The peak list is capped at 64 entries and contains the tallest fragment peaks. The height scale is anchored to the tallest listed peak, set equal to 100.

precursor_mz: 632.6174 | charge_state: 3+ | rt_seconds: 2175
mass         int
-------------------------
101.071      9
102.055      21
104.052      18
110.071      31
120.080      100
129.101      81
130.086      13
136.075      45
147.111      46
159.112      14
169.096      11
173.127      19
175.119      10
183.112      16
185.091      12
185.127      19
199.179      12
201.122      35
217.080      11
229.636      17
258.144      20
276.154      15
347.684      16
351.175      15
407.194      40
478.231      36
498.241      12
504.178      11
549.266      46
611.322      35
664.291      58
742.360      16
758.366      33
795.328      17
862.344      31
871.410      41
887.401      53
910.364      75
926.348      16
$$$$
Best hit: GGVHFLM[+15.9949]EVDMDAAMEK
ID confidence: 0.95
Modified residues: oxidation on M7; Chemical formula: C80H126N20O27S3; Monoisotopic mass: 1894.8263 Da; Precursor mass error: +2.1 ppm; Matched intensity: 68%; Bond coverage: 13 of 16; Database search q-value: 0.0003; Protein match: Protein translocase subunit SecD (secD, Q9KTY7); Location: 129-145; Precursor neutral mass: 1894.830 Da; Residues whose order the peaks leave open: G1-H4
Peak assignments: 147.111 y1, 276.154 y2, 407.194 y3, 478.231 y4, 549.266 y5, 664.291 y6, 795.328 y7, 910.364 y8, 351.175 b4, 498.241 b5, 611.322 b6, 758.366 b7, 887.401 b8, 129.101 y1-H2O, 130.086 y1-NH3, 258.144 y2-H2O, 102.055 immonium E, 104.052 immonium M, 110.071 immonium H, 120.080 immonium F

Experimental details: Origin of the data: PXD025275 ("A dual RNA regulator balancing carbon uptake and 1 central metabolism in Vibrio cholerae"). organism=Vibrio cholerae O1 biovar El Tor str. N16961. The sample: material: cell lysate immunoprecipitate; genotype: wild type with empty vector control; treatment: anti-FLAG pull-down; medium: LB; time: mid-log phase. enzyme=trypsin. Note that the data were acquired on Q Exactive Plus with HCD fragmentation.